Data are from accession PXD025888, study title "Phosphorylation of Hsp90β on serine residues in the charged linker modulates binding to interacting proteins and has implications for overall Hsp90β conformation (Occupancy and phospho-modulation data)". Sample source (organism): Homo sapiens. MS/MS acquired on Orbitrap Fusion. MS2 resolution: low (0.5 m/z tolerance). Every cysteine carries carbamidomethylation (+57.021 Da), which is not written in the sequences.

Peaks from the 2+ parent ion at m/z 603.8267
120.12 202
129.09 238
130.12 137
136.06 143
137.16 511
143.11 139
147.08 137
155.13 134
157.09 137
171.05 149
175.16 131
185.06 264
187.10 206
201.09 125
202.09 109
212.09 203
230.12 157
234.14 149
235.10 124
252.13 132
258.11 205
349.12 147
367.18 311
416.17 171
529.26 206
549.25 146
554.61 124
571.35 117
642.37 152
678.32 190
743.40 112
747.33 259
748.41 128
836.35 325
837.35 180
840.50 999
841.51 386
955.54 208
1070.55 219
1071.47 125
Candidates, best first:
  K[Label:13C(6)15N(2)]DDPTLLSSGR[Label:13C(6)15N(4)]: very high, 99%
Modified residues: a heavy SILAC label on K1 and a heavy SILAC label on R11; Elemental formula: C37[13C]12H85N9[15N]6O19; Monoisotopic mass: 1205.6371 Da; Precursor error: +1.5 ppm; Cleavages seen: 8 of 10; Measured neutral mass: 1205.639 Da
Matched peaks: 185.06 is y1, 234.14 is b2-18, 252.13 is b2, 349.12 is b3-18, 367.18 is b3, 416.17 is y4, 529.26 is y5, 642.37 is y6, 678.32 is b6, 743.40 is y7, 840.50 is y8, 841.51 is y8+i, 955.54 is y9, 1070.55 is y10, 1071.47 is y10+i